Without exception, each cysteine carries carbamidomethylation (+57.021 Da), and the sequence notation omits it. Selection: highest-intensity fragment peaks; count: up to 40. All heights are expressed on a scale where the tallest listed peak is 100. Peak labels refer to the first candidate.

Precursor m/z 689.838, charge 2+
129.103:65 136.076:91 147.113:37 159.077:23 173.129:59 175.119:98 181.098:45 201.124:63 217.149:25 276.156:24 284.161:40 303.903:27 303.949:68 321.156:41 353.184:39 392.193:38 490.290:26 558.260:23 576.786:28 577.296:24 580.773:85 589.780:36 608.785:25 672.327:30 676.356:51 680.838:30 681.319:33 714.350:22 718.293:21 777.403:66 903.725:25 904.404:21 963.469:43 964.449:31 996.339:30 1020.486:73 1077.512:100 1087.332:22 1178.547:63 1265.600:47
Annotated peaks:
y1: 147.113
y2: 276.156
y4: 490.290
y6: 676.356
y7: 777.403
y9: 963.469
y10: 1020.486
y11: 1077.512
y12: 1178.547
y12^2: 589.780
y13: 1265.600
b2: 201.124
y1-18: 129.103
y12-18^2: 580.773
b3-18: 284.161
a2: 173.129
prec-18^2: 680.838
prec-17^2: 681.319
int. TG: 159.077
Hits:
* ISTGGGETGETLQ(deam)K 99%
Calculated monoisotopic mass: 1377.6624 Da | Share of listed intensity explained: 55% | Bonds covered: 10 of 13 | Source protein: Periostin (Postn, Q62009)

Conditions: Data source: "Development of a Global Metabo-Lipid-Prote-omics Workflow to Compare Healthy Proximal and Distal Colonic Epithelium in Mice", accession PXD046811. Sample origin: Mus musculus. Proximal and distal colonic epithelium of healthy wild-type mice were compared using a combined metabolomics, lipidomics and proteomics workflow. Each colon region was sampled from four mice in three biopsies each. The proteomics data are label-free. Sample details: genotype: wild type; health: healthy. The protease here was trypsin. MS/MS on Q Exactive HF-X, fragmentation by HCD.